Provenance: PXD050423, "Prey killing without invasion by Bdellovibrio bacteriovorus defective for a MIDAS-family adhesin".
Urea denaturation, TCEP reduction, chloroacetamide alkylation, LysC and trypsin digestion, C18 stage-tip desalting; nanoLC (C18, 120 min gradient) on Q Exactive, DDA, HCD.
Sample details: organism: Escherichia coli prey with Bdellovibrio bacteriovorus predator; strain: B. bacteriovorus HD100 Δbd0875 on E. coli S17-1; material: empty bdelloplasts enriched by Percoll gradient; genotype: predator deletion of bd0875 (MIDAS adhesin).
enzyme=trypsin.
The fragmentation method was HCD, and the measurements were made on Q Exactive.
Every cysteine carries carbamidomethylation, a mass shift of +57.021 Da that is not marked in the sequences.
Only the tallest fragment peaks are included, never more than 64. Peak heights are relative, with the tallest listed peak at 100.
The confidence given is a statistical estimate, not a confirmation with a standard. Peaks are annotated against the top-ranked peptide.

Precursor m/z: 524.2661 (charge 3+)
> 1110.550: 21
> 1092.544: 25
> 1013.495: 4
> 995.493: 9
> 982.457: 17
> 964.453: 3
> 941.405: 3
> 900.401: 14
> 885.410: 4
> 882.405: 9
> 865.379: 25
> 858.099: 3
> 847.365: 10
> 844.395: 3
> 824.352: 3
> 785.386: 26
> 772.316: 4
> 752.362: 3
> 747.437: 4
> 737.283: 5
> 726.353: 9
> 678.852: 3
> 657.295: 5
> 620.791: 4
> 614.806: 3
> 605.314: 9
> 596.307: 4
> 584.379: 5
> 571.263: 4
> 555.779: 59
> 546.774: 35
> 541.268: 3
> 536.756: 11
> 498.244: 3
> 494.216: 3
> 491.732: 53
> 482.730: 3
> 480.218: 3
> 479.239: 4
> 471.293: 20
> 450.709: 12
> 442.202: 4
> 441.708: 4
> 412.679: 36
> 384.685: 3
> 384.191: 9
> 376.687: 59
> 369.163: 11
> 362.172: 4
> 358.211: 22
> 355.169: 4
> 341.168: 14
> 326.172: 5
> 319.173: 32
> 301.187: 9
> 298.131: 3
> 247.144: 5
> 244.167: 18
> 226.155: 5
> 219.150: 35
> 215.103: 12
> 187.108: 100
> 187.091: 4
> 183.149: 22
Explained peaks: 187.108 (a2), 215.103 (b2), 219.150 (internal VF-CO), 226.155 (y2-H2O), 244.167 (y2), 247.144 (internal VF), 301.187 (y3), 358.211 (y4), 362.172 (b3), 441.708 (y8-H2O(2+)), 442.202 (y8-NH3(2+)), 450.709 (y8(2+)), 471.293 (y5), 498.244 (y9-H2O(2+)), 546.774 (y10-H2O(2+)), 555.779 (y10(2+)), 584.379 (y6), 596.307 (y11-H2O(2+)), 605.314 (y11(2+)), 678.852 (y12(2+)), 747.437 (y7), 824.352 (b7), 882.405 (y8-H2O), 900.401 (y8), 995.493 (y9-H2O), 1013.495 (y9), 1092.544 (y10-H2O), 1110.550 (y10)
What it could be: {"DVFVPIDYIIGGPK and a calcium ion in place of two protons (+37.947 Da), position not fixed by the fragments": "high"}